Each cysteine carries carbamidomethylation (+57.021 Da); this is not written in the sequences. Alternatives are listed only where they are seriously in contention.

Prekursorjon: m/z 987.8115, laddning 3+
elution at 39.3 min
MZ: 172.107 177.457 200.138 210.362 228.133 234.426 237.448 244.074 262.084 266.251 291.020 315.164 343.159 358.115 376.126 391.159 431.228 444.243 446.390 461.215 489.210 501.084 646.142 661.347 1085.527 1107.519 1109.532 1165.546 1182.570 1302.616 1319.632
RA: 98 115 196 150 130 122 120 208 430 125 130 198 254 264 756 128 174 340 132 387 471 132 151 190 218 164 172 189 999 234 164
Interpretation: [Carbamyl]-MSNIIAAAEITNADAIHPGYGFLSENAK (40%)
Fragment assignments: 200.138 [y_2-H2O]; 228.133 [int(NI)]; 244.074 [b_2-H2O]; 262.084 [b_2]; 315.164 [y_3-NH3]; 343.159 [int(AAAE)]; 358.115 [b_3-H2O]; 376.126 [b_3]; 461.215 [a_4]; 489.210 [b_4]; 661.347 [y_6]; 1085.527 [y_10]; 1109.532 [y_21++]; 1165.546 [y_11-NH3]; 1182.570 [y_11]; 1319.632 [y_12]

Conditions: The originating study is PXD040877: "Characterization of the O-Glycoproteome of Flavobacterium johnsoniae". Derived from Flavobacterium johnsoniae UW101. Enzyme: trypsin. The instrument in this experiment was Orbitrap Fusion Lumos.